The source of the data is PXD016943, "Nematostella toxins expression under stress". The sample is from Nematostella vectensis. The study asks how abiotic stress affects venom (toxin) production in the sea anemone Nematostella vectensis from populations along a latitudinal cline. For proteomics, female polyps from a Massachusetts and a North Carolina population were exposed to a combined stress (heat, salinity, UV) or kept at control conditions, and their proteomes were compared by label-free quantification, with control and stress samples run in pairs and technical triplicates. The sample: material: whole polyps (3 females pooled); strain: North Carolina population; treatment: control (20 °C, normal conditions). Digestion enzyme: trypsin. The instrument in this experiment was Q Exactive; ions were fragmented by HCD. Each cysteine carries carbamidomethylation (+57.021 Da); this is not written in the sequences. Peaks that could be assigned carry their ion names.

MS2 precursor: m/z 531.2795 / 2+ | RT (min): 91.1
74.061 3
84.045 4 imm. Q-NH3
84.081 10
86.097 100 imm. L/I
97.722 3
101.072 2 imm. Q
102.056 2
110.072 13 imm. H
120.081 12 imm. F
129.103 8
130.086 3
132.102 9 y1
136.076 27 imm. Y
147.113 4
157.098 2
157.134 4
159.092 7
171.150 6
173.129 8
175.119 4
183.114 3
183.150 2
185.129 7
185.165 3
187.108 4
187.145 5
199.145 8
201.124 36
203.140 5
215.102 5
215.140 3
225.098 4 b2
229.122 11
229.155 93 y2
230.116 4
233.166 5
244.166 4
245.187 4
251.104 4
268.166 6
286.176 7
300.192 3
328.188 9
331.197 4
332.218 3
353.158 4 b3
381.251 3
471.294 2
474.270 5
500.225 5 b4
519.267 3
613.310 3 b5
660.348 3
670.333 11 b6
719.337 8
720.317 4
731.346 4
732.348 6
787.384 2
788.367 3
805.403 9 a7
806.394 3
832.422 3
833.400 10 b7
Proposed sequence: HSQFIGYPL, probability 99%
Modifications: none | Monoisotopic mass: 1060.5342 Da | Mass error: +9.7 ppm | Observed mass: 1060.544 Da | Peptide ends: one end was not made by the enzyme